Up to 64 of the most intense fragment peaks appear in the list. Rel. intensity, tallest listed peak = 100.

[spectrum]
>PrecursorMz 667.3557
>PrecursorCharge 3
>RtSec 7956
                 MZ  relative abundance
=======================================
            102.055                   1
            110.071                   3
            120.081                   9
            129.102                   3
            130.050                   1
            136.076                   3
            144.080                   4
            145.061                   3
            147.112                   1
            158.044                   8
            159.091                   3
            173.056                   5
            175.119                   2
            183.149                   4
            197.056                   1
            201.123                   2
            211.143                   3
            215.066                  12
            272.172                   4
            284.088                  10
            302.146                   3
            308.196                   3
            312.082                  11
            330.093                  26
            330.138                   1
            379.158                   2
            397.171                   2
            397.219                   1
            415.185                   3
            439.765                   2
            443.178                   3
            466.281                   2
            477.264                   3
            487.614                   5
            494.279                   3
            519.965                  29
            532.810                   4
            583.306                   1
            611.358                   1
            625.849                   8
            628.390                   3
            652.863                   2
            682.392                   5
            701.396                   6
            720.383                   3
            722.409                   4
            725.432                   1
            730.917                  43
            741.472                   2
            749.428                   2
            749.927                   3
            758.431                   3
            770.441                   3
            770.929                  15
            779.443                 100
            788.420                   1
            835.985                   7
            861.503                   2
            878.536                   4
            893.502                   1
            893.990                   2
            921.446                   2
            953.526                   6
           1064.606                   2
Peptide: [Formyl]-EGDLPPLWWHIVTRPR
Confidence in the match: 0.90
Mods: formylation on the N-terminus; Elemental formula: C94H138N26O23; Calculated monoisotopic mass: 1999.0428 Da; Bonds covered: 13 of 15; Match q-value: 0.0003; Source protein: NADH dehydrogenase [ubiquinone] 1 beta subcomplex subunit 9 (Ndufb9, Q9CQJ8); Protein positions: 160-175; Taxon: Mus musculus; Neutral mass: 1999.045 Da
Fragment annotation: [(102.06, "immonium E"), (110.07, "immonium H"), (130.05, "a1"), (145.06, "int GD-28"), (158.04, "b1"), (159.09, "immonium W"), (173.06, "int GD"), (175.12, "y1"), (183.15, "int LP-28"), (197.06, "b2-18"), (201.12, "int VT"), (211.14, "int LP"), (215.07, "b2"), (272.17, "y2"), (308.20, "int LPP"), (312.08, "b3-18"), (330.09, "b3"), (415.19, "a4"), (439.77, "y7^2"), (443.18, "b4"), (494.28, "int PPLW"), (532.81, "y8^2"), (583.31, "int PLWW"), (611.36, "y5-17"), (625.85, "y9^2"), (628.39, "y5"), (682.39, "y10^2"), (722.41, "y11-17^2"), (730.92, "y11^2"), (741.47, "y6"), (770.44, "y12-18^2"), (770.93, "y12-17^2"), (779.44, "y12^2"), (835.99, "y13^2"), (861.50, "y7-17"), (878.54, "y7"), (893.50, "y14^2"), (1064.61, "y8")]

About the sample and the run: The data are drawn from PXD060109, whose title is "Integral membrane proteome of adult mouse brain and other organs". The sample under study is from Mus musculus. Recorded for this sample: genotype: wild type; material: heart; extract: integral membrane fraction (carbonate-extracted); time: adult. The peptides come from proteins digested with trypsin.